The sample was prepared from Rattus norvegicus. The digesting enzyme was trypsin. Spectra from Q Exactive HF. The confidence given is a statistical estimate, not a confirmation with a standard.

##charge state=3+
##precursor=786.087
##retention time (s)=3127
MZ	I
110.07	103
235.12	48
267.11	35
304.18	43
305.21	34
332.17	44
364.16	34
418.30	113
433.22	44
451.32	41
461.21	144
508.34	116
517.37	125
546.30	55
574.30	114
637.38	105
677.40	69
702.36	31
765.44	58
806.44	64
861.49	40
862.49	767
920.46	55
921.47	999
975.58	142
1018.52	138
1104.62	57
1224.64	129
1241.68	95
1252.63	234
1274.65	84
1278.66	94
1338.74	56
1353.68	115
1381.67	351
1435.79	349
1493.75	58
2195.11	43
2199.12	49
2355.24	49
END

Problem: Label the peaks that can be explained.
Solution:
y1 +K[+304.2071]	451.32
y2 +G	508.34
y3 +E	637.38
y4 +Q	765.44
y5 +P	862.49
y6 +L	975.58
y7 +E	1104.62
y8 +H	1241.68
y9 +P	1338.74
y10 +P	1435.79
b1 +[+304.2071]-L	418.30
b2 +V	517.37
b3 +C[+57.0215]	677.40
b4 +E	806.44
b5 +D	921.47
b6 +P	1018.52
b8 +PH	1252.63
b9 +E	1381.67
a8	1224.64
a9	1353.68
internal-PH	235.12
internal-HE	267.11
internal-PPH	332.17
internal-PHE	364.16
internal-PPHE	461.21
internal-PPHEL	574.30
internal-PHELPQ	702.36
imm H	110.07
cleaved tag	305.21

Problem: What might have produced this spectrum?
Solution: [+304.2071]-LVC[+57.0215]EDPPHELPQEGK[+304.2071]
Match confidence: near certain, 99%